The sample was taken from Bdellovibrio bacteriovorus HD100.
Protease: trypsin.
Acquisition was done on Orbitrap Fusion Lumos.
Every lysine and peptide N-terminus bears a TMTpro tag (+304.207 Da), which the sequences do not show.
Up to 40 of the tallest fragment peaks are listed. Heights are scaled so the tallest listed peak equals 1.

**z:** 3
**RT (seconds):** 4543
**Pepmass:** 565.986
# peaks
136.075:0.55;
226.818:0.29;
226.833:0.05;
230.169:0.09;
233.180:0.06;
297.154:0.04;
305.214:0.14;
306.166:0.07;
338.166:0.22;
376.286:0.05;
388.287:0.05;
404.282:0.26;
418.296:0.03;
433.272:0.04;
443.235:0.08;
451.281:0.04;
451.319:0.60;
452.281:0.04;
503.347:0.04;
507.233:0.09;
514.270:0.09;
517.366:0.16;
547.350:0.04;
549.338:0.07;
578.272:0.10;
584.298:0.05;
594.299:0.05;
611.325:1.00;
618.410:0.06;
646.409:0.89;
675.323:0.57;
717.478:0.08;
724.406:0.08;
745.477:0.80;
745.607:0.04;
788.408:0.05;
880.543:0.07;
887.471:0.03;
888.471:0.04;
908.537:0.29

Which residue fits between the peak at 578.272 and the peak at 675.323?
Subtraction gives 97.051, which matches the residue mass of proline (P) (97.053).

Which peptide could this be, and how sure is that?
VLEVYLPAQM[+15.9949]GR
Estimated confidence: almost certain

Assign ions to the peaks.
ion	m/z
Imm-Y	136.075
internal PAQ	297.154
tag ion	305.214
y6-CH4SO++	306.166
y6++	338.166
a1+	376.286
b1+	404.282
y4-CH4SO+	443.235
y4+	507.233
y5-CH4SO+	514.270
b2+	517.366
y5+	578.272
y6-CH4SO+	611.325
a3+	618.410
b3+	646.409
y6+	675.323
a4+	717.478
y7-CH4SO+	724.406
b4+	745.477
y7+	788.408
a5+	880.543
y8-CH4SO+	887.471
y8-CH4SO+ isotope	888.471
b5+	908.537

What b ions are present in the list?
b1, b2, b3, b4 and b5.

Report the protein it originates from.
Glutamyl-tRNA amidotransferase (Bd0240, Q6MR59), residues 86 to 97.

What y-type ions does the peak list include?
y4, y5, y6 and y7.